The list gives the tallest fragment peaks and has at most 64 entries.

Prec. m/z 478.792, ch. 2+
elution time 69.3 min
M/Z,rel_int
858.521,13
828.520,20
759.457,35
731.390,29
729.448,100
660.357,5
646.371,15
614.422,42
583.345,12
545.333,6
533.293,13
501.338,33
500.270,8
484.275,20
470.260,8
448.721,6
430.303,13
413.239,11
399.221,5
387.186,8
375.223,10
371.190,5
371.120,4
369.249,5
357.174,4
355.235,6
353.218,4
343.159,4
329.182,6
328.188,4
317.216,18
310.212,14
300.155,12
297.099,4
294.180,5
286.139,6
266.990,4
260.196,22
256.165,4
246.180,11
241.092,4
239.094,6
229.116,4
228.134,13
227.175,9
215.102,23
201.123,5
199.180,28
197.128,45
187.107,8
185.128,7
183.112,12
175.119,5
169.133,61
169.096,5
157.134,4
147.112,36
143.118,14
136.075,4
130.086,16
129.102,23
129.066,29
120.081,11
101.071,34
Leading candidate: GAVDLALAVK, high, 99%
PTMs: none | Molecular formula: C43H77N11O13 | Share of listed intensity explained: 45% | Bond coverage: 8 of 9 | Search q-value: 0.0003 | Taxon: Marchantia polymorpha | Measured neutral mass: 955.569 Da | Residues the ladder does not order: G1-A2
Peak annotations:
a2	101.07
b2	129.07
y1-H2O	129.10
y1-NH3	130.09
y1	147.11
b3	228.13
y2	246.18
int. ALA	256.17
int. AVD	286.14
int. DLA	300.16
y3	317.22
int. VDL	328.19
b4	343.16
int. ALAV	355.24
int. LALA	369.25
int. AVDL	399.22
y4	430.30
y5	501.34
y6	614.42
y7	729.45
y8	828.52
Probably mixed in: LIADGLLDK (2+), giving b2 227.18, y3 375.22, b4 413.24, b5 470.26, b6 583.35, y6 660.36, y7 731.39

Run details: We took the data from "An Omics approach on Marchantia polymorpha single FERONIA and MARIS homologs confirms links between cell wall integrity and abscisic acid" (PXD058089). The sample was obtained from Marchantia polymorpha. Sample details: run type: fraction series; material: thallus with rhizoids; pooled conditions: Tak-1, Tak-2, Mpfer-1, Mpmri-1; extract: strong cation exchange fractionation; fraction: SCX fraction 5. Protease: trypsin. Measured on Q Exactive Plus (HCD).